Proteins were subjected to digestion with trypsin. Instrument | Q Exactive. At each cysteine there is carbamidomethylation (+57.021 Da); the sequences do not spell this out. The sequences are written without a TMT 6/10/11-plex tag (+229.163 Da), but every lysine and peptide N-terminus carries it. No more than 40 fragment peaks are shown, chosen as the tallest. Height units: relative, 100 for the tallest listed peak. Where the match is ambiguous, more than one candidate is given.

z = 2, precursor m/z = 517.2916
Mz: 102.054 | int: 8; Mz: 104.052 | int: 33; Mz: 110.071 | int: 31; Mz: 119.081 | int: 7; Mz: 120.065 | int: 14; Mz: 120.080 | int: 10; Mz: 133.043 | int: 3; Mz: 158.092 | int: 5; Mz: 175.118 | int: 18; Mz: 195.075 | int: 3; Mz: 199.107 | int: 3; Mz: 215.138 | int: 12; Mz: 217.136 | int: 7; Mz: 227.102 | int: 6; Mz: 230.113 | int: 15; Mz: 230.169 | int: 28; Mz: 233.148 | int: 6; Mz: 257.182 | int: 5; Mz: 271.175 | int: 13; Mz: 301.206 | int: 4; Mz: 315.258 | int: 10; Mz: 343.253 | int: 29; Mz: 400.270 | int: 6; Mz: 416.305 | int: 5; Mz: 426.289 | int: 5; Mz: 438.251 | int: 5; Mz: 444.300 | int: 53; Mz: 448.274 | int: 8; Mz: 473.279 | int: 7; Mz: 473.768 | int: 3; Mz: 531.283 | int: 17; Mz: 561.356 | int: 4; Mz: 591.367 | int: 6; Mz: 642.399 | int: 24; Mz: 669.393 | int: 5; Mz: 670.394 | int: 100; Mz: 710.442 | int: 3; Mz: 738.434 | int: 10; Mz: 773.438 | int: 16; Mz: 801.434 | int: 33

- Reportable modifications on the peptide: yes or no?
  None to report.

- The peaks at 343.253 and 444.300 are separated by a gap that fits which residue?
  A difference of 101.047 is observed; it matches threonine (T), residue mass 101.048.

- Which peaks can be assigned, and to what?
  m/z 102.054: y1-H2O
m/z 104.052: M immonium
m/z 120.065: y1
m/z 199.107: int(TP)
m/z 215.138: y2-H2O
m/z 227.102: int(PE)
m/z 230.169: tag ion
m/z 233.148: y2
m/z 315.258: a1
m/z 343.253: b1
m/z 416.305: a2
m/z 426.289: b2-H2O
m/z 444.300: b2
m/z 642.399: a4
m/z 670.394: b4
m/z 773.438: a5
m/z 801.434: b5

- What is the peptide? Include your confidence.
  LTPEMLT (prob. 98%)

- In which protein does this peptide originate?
  Serpin A3-3 (SERPINA3-3, Q3ZEJ6), residues 284 to 290 (not unique: other genes encoding it, 2).

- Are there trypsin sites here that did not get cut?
  The peptide contains none.

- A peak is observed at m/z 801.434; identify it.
  m/z: 801.434 | Ion: b5 | Description: the first 5 residues (LTPEM), charge 1+

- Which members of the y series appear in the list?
  y1 and y2.